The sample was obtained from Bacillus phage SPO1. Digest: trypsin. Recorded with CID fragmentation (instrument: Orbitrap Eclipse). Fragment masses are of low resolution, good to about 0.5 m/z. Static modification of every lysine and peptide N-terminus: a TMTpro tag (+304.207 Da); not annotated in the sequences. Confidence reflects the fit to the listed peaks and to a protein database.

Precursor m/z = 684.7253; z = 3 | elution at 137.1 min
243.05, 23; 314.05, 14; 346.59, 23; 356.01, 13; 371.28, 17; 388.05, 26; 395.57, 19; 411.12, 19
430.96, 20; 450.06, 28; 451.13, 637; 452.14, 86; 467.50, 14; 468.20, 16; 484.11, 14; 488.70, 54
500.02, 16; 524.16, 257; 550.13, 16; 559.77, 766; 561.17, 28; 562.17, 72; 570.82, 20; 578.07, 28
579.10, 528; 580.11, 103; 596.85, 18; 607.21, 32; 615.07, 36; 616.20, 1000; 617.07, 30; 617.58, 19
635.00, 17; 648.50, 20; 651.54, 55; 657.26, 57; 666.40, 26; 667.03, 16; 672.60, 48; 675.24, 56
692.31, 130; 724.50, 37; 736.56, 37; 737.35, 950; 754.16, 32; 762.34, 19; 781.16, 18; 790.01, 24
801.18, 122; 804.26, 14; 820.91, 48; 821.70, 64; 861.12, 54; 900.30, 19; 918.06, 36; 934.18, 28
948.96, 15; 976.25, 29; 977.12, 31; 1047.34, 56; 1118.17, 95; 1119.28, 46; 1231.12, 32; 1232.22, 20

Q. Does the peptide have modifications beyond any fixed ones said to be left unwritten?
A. Yes, this peptide carries oxidation on M1.

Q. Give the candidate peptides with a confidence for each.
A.
  M[Oxidation]QPLADAAIELQK (confident)

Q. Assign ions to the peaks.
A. y3++ = 346.59, y1 = 451.13, b6++ = 488.70, b7++ = 524.16, b8++ = 559.77, y2-H2O = 561.17, y2 = 579.10, b9-H2O++ = 607.21, b9++ = 616.20, y3-NH3 = 675.24, y3 = 692.31, b11++ or y11++ = 737.35, b12++ or y12++ = 801.18, b5 = 861.12, b6 = 976.25, b7 = 1047.34, b8 = 1118.17, b8 13C = 1119.28

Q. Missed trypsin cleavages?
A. Missed cleavages: none.

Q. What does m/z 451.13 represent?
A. m/z 451.13 is due to y1, that is, the last residue (K), charge 1+.

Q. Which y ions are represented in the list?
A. y1, y2 and y3.

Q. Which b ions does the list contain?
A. b5, b6, b7, b8 and b9.